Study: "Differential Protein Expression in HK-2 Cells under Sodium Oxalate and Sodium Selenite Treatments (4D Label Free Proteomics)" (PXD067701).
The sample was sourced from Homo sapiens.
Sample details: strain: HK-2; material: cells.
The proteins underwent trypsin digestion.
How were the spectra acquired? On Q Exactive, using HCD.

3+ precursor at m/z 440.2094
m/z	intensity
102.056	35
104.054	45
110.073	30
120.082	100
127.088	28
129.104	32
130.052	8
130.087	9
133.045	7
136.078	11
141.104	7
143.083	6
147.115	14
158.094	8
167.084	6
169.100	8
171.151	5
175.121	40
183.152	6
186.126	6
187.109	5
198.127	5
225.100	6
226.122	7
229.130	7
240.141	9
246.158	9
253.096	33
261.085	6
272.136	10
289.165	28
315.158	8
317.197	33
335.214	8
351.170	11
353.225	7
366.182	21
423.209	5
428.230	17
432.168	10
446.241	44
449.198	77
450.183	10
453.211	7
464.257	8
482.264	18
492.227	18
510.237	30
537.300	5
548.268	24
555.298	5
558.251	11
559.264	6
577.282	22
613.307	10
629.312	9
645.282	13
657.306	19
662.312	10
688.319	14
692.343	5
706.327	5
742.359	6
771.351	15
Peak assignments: y1 = 175.121, y2 = 289.165, y3 = 449.198, y3^2 = 225.100, y4 = 548.268, y5 = 662.312, b2 = 253.096, b3 = 366.182, b4 = 453.211, b5 = 510.237, b6 = 657.306, b7 = 771.351, y1-17 = 158.094, y2-17 = 272.136, y3-17 = 432.168, y5-17 = 645.282, b5-18 = 492.227, a6 = 629.312, immonium H = 110.073, immonium F = 120.082, immonium C(cam) = 133.045
Suggested sequence: DHLSGFNVC(cam)NR
Confidence: firm
Modifications: carbamidomethylation on C9
Monoisotopic mass: 1317.5884 Da
Error: +13.6 ppm
Cleavages seen: 9 of 10
Protein match: Splicing factor 3B subunit 6 (SF3B6, Q9Y3B4)
Residues: 75-85
Organism: Homo sapiens
Observed mass: 1317.606 Da